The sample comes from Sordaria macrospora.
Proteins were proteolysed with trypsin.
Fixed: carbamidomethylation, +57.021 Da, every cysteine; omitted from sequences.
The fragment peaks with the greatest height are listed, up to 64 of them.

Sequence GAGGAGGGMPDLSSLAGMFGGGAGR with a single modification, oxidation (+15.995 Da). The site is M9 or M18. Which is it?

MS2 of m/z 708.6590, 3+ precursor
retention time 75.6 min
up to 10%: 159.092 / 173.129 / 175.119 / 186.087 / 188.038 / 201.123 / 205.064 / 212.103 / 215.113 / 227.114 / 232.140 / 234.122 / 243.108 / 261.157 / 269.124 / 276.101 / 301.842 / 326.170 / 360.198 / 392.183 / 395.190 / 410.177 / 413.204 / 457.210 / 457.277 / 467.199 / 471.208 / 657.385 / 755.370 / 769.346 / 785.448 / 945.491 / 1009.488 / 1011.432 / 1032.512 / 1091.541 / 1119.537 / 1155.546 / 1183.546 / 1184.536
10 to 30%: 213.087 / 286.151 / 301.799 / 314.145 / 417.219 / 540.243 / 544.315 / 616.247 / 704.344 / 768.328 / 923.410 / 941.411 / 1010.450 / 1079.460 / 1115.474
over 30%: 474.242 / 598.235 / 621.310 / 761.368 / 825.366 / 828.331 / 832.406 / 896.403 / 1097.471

Evidence: y(9) at 825.366, b(11) at 828.331 and y(10) at 896.403. Fits M18. Does not fit M9. Answer: M18 (GAGGAGGGMPDLSSLAGM(ox)FGGGAGR).

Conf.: 99%
What each peak is: LS-CO internal 173.129, y(1) 175.119, b(3) 186.087, LS internal 201.123, GM(ox) internal 205.064, PD internal 213.087, y(2)-NH3 215.113, y(2) 232.140, b(4) 243.108, AGM(ox) internal 276.101, y(3)-NH3 286.151, b(5) 314.145, PDL internal 326.170, y(4) 360.198, b(7)-H2O 410.177, PDLS internal 413.204, y(5) 417.219, y(6)-NH3 457.210, b(8)-H2O 467.199, y(6) 474.242, b(9)-H2O 598.235, b(9) 616.247, y(7) 621.310, y(8)-CH4SO 704.344, y(9)-CH4SO 761.368, y(9) 825.366, b(11) 828.331, y(10)-CH4SO 832.406, y(10) 896.403, b(12)-H2O 923.410, b(12) 941.411, y(11)-CH4SO 945.491, y(11) 1009.488, b(14)-H2O 1097.471, b(14) 1115.474, y(13) 1183.546